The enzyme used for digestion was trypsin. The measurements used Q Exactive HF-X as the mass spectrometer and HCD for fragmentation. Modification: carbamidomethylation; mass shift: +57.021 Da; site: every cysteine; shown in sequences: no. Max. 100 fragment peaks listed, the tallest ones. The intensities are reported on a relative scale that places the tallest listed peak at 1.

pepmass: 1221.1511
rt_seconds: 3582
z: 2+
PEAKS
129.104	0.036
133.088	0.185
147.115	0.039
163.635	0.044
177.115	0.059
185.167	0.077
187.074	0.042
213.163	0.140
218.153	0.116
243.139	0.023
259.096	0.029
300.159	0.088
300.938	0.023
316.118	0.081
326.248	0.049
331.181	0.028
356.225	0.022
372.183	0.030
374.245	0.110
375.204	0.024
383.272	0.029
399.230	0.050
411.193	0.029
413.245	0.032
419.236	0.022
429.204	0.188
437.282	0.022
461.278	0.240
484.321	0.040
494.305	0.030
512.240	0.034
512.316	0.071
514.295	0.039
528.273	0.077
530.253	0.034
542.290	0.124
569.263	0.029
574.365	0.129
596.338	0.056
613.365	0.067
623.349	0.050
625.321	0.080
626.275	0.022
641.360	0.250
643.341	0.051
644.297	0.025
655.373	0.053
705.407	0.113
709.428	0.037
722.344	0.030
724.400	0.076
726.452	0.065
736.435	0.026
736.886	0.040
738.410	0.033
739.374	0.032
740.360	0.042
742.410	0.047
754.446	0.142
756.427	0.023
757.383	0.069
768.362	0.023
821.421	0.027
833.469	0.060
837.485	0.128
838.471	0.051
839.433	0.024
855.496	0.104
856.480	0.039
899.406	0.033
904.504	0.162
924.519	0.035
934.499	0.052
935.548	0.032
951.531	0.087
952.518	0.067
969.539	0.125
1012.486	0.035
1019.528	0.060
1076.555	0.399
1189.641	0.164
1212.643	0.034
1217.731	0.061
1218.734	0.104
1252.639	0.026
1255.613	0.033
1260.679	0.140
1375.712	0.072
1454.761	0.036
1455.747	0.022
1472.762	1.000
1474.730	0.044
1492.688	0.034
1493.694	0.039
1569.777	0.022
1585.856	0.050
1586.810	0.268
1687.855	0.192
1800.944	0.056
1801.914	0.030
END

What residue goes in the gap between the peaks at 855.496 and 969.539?
The peaks are 114.043 apart, matching asparagine (N) with residue mass 114.043.

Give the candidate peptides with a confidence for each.
LVLGEELTNPDALGDAQMLSGVAK (high)

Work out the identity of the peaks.
147.115	y1+
218.153	y2+
374.245	y4+
461.278	y5+
574.365	y6+
705.407	y7+
833.469	y8+
904.504	y9+
1019.528	y10+
1076.555	y11+
1189.641	y12+
1260.679	y13+
1375.712	y14+
1472.762	y15+
736.886	y15++
1586.810	y16+
1687.855	y17+
1800.944	y18+
213.163	b2+
326.248	b3+
383.272	b4+
512.316	b5+
641.360	b6+
754.446	b7+
855.496	b8+
969.539	b9+
129.104	y1-H2O+
1454.761	y15-H2O+
1455.747	y15-NH3+
1569.777	y16-NH3+
494.305	b5-H2O+
623.349	b6-H2O+
736.435	b7-H2O+
837.485	b8-H2O+
951.531	b9-H2O+
952.518	b9-NH3+
185.167	a2+
484.321	a5+
613.365	a6+
726.452	a7+
1212.643	prec-NH3++
187.074	internal GE
243.139	internal EL
259.096	internal EE
300.159	internal LGE
316.118	internal GEE
372.183	internal EEL
399.230	internal VLGE
429.204	internal LGEE
569.263	internal PDALGD

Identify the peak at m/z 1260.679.
m/z 1260.679 is labelled y13+, which refers to the last 13 residues (ALGDAQMLSGVAK), charge 1+.